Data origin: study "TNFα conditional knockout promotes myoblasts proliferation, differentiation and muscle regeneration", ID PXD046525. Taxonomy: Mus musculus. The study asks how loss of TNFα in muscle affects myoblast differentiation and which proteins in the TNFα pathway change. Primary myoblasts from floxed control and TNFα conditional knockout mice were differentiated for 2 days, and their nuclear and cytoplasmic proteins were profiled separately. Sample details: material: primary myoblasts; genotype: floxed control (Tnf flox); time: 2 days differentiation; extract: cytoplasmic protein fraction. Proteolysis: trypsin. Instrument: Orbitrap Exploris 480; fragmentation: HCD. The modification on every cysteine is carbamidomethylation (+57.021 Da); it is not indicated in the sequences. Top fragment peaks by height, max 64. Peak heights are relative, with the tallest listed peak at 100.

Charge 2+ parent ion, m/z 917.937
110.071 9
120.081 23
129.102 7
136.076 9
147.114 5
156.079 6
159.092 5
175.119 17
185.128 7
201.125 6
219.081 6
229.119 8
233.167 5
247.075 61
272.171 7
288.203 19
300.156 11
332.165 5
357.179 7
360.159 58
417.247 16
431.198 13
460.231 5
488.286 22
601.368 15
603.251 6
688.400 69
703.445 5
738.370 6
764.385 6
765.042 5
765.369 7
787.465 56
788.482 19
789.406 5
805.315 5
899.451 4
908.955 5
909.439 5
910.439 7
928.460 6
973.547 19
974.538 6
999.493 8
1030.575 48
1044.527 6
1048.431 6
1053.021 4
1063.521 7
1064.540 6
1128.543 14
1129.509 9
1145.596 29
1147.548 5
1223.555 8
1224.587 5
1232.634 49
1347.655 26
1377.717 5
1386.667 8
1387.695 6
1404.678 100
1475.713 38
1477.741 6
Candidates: {"MDLAGDSDGWVSLAELR": "99%"}
PTMs: none
Elemental formula: C78H123N21O28S
Share of listed intensity explained: 74%
Cleavages seen: 15 of 16
From protein: Reticulocalbin-3 (Rcn3, Q8BH97)
Species: Mus musculus
Order not shown by the fragments: M1-D2
Matched peaks: 175.119 = y1; 288.203 = y2; 417.247 = y3; 488.286 = y4; 601.368 = y5; 688.400 = y6; 787.465 = y7; 973.547 = y8; 1030.575 = y9; 1145.596 = y10; 1232.634 = y11; 1347.655 = y12; 1404.678 = y13; 1475.713 = y14; 738.370 = y14(2+); 247.075 = b2; 360.159 = b3; 431.198 = b4; 603.251 = b6; 1386.667 = y13-H2O; 219.081 = a2; 332.165 = a3; 185.128 = LA internal; 201.125 = SL internal; 229.119 = DL internal; 300.156 = DLA internal; 357.179 = DLAG internal; 159.092 = immonium W